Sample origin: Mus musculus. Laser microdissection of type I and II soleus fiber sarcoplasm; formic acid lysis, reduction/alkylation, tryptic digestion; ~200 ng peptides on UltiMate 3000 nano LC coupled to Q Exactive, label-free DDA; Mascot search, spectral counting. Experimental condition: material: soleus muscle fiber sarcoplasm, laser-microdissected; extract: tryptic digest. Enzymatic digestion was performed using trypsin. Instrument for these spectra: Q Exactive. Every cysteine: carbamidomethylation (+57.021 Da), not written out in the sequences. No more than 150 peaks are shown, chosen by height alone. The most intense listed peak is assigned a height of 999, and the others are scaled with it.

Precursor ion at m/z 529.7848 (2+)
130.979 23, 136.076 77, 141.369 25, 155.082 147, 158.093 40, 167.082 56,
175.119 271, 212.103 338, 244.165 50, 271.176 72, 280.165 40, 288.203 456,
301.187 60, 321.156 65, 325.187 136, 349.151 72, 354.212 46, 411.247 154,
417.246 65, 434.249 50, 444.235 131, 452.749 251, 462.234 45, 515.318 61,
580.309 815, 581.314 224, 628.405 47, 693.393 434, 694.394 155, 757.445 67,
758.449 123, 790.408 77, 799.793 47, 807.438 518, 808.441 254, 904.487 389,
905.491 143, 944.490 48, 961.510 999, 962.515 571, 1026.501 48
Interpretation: PGPNIYELR
Match probability: 99%
Mods: none | Elemental formula: C48H75N13O14 | Calculated mass: 1057.5556 Da | Intensity explained: 87% | Backbone bonds with an ion: 8 of 8 | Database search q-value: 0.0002 | Observed mass: 1057.555 Da | Order not fixed by the main ion series: none
What each peak is: 175.119 -> y1+ +R, 288.203 -> y2+ +L, 417.246 -> y3+ +E, 580.309 -> y4+ +Y, 693.393 -> y5+ +I, 807.438 -> y6+ +N, 904.487 -> y7+ +P, 452.749 -> y7++, 961.510 -> y8+ +G, 155.082 -> b2+ +PG, 158.093 -> y1-NH3+, 271.176 -> y2-NH3+, 790.408 -> y6-NH3+, 444.235 -> y7-NH3++, 944.490 -> y8-NH3+, 349.151 -> b4-NH3+, 462.234 -> b5-NH3+, 212.103 -> internal-PN, 325.187 -> internal-PNI, 136.076 -> immonium Y, 581.314 -> y4+ iso1, 694.394 -> y5+ iso1, 808.441 -> y6+ iso1, 905.491 -> y7+ iso1, 962.515 -> y8+ iso1